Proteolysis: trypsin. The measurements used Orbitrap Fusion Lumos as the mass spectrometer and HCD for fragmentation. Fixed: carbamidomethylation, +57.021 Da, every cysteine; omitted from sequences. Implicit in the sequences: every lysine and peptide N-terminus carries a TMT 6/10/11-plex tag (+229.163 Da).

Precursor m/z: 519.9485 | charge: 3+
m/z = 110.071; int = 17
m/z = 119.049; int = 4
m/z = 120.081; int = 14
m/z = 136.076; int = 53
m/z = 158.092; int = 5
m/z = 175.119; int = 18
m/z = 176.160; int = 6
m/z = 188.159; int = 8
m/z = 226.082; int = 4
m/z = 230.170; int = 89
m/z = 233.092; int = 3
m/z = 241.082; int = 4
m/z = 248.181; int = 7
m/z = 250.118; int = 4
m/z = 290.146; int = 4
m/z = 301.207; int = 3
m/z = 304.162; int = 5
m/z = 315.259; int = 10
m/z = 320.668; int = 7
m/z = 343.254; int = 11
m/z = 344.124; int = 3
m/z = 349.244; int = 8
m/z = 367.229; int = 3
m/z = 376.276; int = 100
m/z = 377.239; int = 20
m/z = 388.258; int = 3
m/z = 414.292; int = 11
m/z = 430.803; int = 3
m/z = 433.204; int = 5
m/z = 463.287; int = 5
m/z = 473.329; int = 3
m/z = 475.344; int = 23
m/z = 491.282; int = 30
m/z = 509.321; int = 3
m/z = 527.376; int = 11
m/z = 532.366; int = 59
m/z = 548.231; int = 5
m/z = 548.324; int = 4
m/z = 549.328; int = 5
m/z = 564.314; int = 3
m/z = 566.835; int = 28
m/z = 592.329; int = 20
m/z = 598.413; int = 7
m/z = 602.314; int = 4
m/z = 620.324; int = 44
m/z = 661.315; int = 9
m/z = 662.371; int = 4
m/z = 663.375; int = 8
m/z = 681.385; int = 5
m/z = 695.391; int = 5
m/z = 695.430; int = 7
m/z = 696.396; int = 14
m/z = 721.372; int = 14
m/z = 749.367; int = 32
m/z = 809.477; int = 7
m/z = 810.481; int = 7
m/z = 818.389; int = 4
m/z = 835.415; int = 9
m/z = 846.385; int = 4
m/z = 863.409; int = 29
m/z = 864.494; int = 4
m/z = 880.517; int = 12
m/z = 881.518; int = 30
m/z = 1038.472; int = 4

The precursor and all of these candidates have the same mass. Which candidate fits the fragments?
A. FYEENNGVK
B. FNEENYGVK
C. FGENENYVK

B
In terms of matched b and y ions, the counts are 4 for A, 10 for B and 3 for C.

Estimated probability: 99%
Explained peaks: 120.08 [Imm-F]; 136.08 [Imm-Y]; 230.17 [cleaved tag]; 349.24 [a1]; 376.28 [y1]; 377.24 [b1]; 463.29 [a2]; 475.34 [y2]; 491.28 [b2]; 532.37 [y3]; 592.33 [a3]; 602.31 [b3-H2O]; 620.32 [b3]; 695.43 [y4]; 721.37 [a4]; 749.37 [b4]; 809.48 [y5]; 810.48 [y5 iso1]; 835.42 [a5]; 846.39 [b5-NH3]; 863.41 [b5]